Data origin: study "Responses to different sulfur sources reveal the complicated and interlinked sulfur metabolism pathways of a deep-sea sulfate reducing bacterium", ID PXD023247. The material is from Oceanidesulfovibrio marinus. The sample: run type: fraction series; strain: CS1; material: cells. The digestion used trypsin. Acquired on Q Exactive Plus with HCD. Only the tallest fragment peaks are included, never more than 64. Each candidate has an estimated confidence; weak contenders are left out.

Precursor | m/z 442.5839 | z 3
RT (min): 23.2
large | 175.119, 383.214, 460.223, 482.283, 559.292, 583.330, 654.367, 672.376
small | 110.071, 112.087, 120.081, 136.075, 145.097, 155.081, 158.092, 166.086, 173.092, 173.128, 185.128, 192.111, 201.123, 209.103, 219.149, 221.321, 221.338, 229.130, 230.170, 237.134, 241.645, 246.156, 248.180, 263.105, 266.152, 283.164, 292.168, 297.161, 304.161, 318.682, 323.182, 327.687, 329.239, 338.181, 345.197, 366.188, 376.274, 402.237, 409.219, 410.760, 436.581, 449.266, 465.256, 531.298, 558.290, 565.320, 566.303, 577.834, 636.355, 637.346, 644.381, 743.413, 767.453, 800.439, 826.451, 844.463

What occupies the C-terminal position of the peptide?
Arginine (R)

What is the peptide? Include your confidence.
[TMT6plex]-DDVLATVHAR (0.99)

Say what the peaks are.
110.071 (immonium H), 112.087 (immonium R-NH3), 145.097 (int AT-CO), 155.081 (int AT-H2O), 158.092 (y1-NH3), 173.092 (int AT), 173.128 (int TV-CO), 175.119 (y1), 185.128 (int LA), 192.111 (y3^2), 201.123 (int TV), 209.103 (int HA), 229.130 (y2-NH3), 230.170 (whole tag), 237.134 (int VH), 241.645 (y4^2), 246.156 (y2), 283.164 (y5-H2O^2), 292.168 (y5^2), 318.682 (y6-H2O^2), 327.687 (y6^2), 338.181 (int TVH), 345.197 (b1), 366.188 (y3-NH3), 383.214 (y3), 409.219 (int ATVH), 436.581 (p-H2O^3), 460.223 (b2), 465.256 (y4-NH3), 482.283 (y4), 531.298 (a3), 559.292 (b3), 565.320 (y5-H2O), 566.303 (y5-NH3), 583.330 (y5), 636.355 (y6-H2O), 637.346 (y6-NH3), 644.381 (a4), 654.367 (y6), 672.376 (b4), 743.413 (b5), 767.453 (y7), 826.451 (b6-H2O), 844.463 (b6)